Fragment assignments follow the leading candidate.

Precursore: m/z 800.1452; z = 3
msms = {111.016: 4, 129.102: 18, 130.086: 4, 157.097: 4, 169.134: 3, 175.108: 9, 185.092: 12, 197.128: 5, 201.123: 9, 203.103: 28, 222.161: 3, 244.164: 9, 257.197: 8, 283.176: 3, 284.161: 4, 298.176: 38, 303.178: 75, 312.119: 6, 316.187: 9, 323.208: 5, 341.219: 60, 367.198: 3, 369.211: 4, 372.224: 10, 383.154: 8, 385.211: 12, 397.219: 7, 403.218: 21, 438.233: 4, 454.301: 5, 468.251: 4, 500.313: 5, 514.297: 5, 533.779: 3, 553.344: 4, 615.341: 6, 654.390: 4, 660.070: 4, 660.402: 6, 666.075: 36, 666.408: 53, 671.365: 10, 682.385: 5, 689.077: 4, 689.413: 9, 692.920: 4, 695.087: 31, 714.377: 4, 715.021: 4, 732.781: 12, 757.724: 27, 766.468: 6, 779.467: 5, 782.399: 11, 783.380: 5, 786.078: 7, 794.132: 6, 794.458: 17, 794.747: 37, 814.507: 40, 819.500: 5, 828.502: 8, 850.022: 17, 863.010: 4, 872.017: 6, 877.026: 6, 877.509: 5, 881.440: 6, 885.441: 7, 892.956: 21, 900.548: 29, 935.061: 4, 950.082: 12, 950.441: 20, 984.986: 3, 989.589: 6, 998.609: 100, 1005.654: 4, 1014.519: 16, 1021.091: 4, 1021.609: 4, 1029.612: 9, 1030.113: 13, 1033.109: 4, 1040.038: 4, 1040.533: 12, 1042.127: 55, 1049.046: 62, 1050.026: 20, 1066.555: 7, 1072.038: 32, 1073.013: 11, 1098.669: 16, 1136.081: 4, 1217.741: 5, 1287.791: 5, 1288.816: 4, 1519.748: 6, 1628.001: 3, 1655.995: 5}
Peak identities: 129.102 [y1-H2O] | 130.086 [y1-NH3] | 169.134 [int PV-CO] | 175.108 [a2] | 185.092 [b2-H2O] | 197.128 [int PV] | 201.123 [int IS] | 203.103 [b2] | 244.164 [y2] | 257.197 [int KK] | 283.176 [int PGK] | 284.161 [int SPV] | 298.176 [b3-H2O] | 316.187 [b3] | 323.208 [y3-H2O] | 341.219 [y3] | 369.211 [int PVTA] | 385.211 [b4-H2O] | 403.218 [b4] | 454.301 [y4] | 682.385 [b7-H2O] | 695.087 [y20+++] | 732.781 [y21+++] | 794.132 [p-H2O+++] | 814.507 [y15++] | 850.022 [y16++] | 900.548 [y17++] | 950.082 [y18++] | 989.589 [y19-H2O++] | 998.609 [y19++] | 1005.654 [y9] | 1021.091 [b20-NH3++] | 1029.612 [b20++] | 1030.113 [b20++ iso1] | 1033.109 [y20-H2O++] | 1042.127 [y20++] | 1098.669 [y21++] | 1217.741 [y11] | 1628.001 [y15]
Proposed sequence: TTISPVTAPGKKPDRPAVKLPPK
Estimated probability: 0.99
PTMs: none
Explained intensity: 48%
Bond coverage: 12 of 22
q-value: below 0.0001
Protein match: Polysaccharide deacetylase (Amuc_1500, B2UL49)
Location: 34-56
Measured neutral mass: 2397.414 Da
Order taken from the database: P9-K12, P13-D14, R15-K19, P22-K23

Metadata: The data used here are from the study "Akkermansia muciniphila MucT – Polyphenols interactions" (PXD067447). Species of origin: Akkermansia muciniphila ATCC BAA-835. Experimental condition: strain: MucT (ATCC BAA-835); material: cells; medium: basal medium; treatment: vehicle control; time: 21 h. Enzyme used for proteolysis: trypsin. Instrument: Orbitrap Exploris 480; fragmentation: HCD.